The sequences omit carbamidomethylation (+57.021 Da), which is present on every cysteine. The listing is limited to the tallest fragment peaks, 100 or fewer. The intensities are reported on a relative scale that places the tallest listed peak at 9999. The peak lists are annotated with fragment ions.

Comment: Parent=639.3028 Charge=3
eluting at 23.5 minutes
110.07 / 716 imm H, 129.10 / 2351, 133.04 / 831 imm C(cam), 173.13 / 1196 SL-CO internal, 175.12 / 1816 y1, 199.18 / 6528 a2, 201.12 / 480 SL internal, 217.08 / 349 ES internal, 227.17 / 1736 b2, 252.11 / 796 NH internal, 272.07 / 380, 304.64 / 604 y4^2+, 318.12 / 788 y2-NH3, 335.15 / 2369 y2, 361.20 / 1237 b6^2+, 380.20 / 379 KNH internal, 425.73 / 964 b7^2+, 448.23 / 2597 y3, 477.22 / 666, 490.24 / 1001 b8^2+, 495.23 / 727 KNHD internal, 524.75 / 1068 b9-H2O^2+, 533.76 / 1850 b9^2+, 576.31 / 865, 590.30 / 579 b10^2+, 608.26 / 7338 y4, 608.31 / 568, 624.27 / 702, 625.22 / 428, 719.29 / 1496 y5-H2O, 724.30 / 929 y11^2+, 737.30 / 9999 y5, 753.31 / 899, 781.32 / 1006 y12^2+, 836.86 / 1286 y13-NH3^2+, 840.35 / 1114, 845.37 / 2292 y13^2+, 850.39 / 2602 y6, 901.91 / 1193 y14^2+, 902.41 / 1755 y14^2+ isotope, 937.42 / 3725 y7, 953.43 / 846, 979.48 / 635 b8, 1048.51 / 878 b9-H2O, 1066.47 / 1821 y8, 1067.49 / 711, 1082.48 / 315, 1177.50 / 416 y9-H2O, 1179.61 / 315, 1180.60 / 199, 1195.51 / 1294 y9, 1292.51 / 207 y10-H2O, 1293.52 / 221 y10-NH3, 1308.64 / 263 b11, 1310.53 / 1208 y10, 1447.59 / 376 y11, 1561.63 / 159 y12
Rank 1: LLKNHDEESLECLCR
Certainty: almost certain
Mods: only the fixed ones
Chemical formula: C78H130N24O28S2
Precursor mass error: -3.2 ppm
Matched intensity: 87%
Backbone bonds with an ion: 14 of 14
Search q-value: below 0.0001
Precursor neutral mass: 1914.887 Da
Residues whose order the peaks leave open: none

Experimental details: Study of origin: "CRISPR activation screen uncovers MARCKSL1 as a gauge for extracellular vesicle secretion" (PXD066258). The biological source of the sample is Homo sapiens. Proteins were cut into peptides with trypsin. Tandem mass spectra were obtained by HCD.